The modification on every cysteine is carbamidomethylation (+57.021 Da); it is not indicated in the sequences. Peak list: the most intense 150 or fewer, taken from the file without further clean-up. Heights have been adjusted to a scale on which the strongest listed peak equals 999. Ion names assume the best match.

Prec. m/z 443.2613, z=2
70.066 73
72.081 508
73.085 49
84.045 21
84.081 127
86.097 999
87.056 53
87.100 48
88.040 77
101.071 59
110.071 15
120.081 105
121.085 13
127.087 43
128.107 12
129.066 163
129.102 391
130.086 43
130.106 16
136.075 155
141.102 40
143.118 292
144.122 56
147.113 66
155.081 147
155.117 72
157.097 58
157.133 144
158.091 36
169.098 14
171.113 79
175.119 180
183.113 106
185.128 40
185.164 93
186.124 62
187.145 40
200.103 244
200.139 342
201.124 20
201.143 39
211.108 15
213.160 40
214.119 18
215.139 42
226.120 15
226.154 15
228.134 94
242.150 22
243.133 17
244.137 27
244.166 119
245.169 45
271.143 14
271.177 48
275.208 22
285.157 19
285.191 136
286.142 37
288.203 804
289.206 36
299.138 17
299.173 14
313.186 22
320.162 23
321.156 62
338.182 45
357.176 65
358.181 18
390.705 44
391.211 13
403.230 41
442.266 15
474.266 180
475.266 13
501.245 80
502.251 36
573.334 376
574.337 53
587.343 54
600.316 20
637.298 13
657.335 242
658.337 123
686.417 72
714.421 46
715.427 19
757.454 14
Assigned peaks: 175.119 y1 +R | 288.203 y2 +I | 403.230 y3 +D | 474.266 y4 +A | 573.334 y5 +V | 686.417 y6 +I | 757.454 y7 +A | 129.066 b2 +AG | 200.103 b3 +A | 313.186 b4 +I | 158.091 y1-NH3 | 271.177 y2-NH3 | 101.071 a2 | 285.191 a4 | 143.118 internal VA-CO | 157.133 internal AI-CO | 171.113 internal VA | 185.128 internal AI | 185.164 internal IV-CO | 213.160 internal IV | 242.150 internal GAI | 286.142 internal VAD | 72.081 V immonium | 86.097 L/I immonium | 88.040 D immonium | 73.085 V immonium isotope | 87.100 L/I immonium isotope | 144.122 internal VA-CO isotope | 289.206 y2 isotope | 475.266 y4 isotope | 574.337 y5 isotope
Candidate peptides: {"AGAIVADIR": "confident, 99%"}
Modifications: none; Molecular formula: C38H68N12O12; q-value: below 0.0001; Species: Dreissena polymorpha; Residues the ladder does not order: A1-G2
Likely co-fragmented peptide: NLGVYYR (2+), giving 228.134 b2 | 285.157 b3 | 338.182 y2 | 501.245 y3 | 600.316 y4 | 657.335 y5

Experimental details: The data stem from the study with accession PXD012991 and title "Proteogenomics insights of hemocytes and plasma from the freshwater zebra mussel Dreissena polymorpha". Sample organism: Dreissena polymorpha. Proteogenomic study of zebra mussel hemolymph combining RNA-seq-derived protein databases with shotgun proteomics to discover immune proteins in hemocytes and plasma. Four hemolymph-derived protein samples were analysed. Digestion was done with trypsin. Instrument | Q Exactive.